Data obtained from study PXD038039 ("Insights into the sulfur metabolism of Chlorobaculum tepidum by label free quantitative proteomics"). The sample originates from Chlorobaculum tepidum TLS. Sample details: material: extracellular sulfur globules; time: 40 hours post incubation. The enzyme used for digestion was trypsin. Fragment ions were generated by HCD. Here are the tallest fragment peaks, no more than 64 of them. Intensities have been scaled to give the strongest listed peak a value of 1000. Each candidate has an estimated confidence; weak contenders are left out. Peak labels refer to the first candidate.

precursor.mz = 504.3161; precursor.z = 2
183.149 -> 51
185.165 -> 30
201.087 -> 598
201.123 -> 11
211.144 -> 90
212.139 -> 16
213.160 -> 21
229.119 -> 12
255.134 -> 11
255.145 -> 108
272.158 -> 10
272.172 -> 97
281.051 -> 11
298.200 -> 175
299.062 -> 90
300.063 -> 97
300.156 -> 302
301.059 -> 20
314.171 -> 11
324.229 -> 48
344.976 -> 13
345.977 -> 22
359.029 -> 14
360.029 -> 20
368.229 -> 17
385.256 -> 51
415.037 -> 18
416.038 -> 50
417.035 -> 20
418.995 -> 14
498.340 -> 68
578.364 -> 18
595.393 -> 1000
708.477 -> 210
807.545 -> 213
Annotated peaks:
- 183.149: int. LP-CO
- 185.165: int. VL-CO
- 201.087: b2
- 201.123: int. EV-CO
- 211.144: int. LP
- 213.160: int. VL
- 229.119: int. EV
- 255.145: y2-NH3
- 272.158: a3
- 272.172: y2
- 298.200: y5++
- 300.156: b3
- 324.229: int. LPL
- 368.229: y3-NH3
- 385.256: y3
- 498.340: y4
- 578.364: y5-NH3
- 595.393: y5
- 708.477: y6
- 807.545: y7
Peptide call: AEVLPLIPR 0.99
PTMs: none
Chemical formula: C47H82N12O12
Error: +0.1 ppm
Share of listed intensity explained: 88%
Bonds covered: 6 of 8
Protein: Magnesium-chelatase 38 kDa subunit (bchI, Q93SW1)
Position in protein: 94-102
Protein's organism: Chlorobaculum tepidum
Termini: one end was not made by the enzyme
Order taken from the database: A1-E2, P8-R9